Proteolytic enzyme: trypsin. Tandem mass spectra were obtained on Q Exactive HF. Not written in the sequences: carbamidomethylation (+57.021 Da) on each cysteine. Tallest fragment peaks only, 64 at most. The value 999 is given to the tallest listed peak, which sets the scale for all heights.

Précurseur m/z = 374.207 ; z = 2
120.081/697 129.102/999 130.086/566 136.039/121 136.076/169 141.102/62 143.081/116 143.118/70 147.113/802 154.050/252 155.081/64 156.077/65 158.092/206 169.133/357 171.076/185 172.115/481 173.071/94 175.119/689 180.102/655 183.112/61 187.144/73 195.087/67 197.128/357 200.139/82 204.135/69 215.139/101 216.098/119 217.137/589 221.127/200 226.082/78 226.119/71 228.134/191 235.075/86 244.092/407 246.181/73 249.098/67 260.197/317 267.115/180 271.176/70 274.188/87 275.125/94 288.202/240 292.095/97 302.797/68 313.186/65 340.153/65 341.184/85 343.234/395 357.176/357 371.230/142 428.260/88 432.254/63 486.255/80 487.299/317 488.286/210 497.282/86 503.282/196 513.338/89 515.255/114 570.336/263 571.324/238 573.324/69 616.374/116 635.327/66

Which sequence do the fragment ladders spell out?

The neutral mass calculated from the precursor m/z 374.207 and charge 2+ is 746.399 Da.

We read the y series from the C-terminus, starting from water plus a proton (19.018):
y1 147.113: +128.095 = K
y2 246.181: +99.068 = V
y3 343.234: +97.053 = P
y5 513.338: +170.104 = perhaps A + V, or G + L/I (order unknown)
Remainder from the last y ion to MH+: 234.07 = perhaps M(+15.99) + S (order unknown)

Here is the b series, read from the N-terminus and starting from a proton (1.007):
b2 235.075: +234.068 = perhaps M(+15.99) + S (order unknown)
b3 292.095: +57.020 = G

b 292.095 plus y 343.234 differs from the neutral mass plus two protons by 113.08 = L/I

Combined: [gap 234.068]GLPVK. These steps give only the mass of each gap. L stands for leucine or isoleucine, which have the same mass.

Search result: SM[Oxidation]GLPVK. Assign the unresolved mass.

234.068: SM[Oxidation], 234.067 by calculation
Whole peptide: calculated 746.400 Da, measured 746.399.

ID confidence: 95%
Annotation:
| m/z | ion |
|---|---|
| 147.113 | y1 |
| 246.181 | y2 |
| 343.234 | y3 |
| 513.338 | y5 |
| 235.075 | b2 |
| 292.095 | b3 |
| 129.102 | y1-H2O |
| 130.086 | y1-NH3 |
| 171.076 | b2-CH4SO |
| 341.184 | b4-CH4SO |